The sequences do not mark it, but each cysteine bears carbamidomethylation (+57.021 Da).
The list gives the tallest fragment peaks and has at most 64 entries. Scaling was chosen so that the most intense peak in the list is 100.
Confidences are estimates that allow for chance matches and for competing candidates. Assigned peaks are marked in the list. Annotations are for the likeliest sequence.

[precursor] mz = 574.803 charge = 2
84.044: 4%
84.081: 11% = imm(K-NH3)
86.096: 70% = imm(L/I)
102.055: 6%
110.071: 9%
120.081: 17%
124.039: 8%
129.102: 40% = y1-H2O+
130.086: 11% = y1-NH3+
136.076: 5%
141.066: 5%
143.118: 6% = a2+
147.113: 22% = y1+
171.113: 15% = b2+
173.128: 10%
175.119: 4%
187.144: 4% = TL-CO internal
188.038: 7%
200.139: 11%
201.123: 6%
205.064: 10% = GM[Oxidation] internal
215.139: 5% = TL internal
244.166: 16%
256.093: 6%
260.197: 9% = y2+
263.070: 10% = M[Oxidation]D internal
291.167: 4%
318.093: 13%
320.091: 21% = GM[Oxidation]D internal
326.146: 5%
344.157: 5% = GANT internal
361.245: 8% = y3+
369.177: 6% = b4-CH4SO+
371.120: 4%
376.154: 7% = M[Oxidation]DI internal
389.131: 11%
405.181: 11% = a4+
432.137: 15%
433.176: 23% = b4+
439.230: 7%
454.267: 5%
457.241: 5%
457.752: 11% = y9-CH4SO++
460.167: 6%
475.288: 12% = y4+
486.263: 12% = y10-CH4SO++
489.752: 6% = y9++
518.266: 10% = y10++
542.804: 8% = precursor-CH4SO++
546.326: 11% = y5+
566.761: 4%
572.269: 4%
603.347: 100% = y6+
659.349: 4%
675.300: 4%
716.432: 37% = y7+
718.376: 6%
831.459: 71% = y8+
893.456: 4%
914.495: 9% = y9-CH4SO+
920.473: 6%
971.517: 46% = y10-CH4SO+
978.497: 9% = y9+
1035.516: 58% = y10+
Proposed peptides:
#1 IGM[Oxidation]DIGANTLK	near certain
Modifications: oxidation on M3 | Formula: C48H85N13O17S | Monoisotopic mass: 1147.5907 Da | Bond coverage: 10 of 10 | Observed mass: 1147.591 Da | Stretches of unproven order: none

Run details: This one is from Borreliella burgdorferi. Conditions of this sample: run type: fraction series; strain: B31-5A4; extract: total proteome, high pH reversed-phase fractionation; fraction: fraction 4.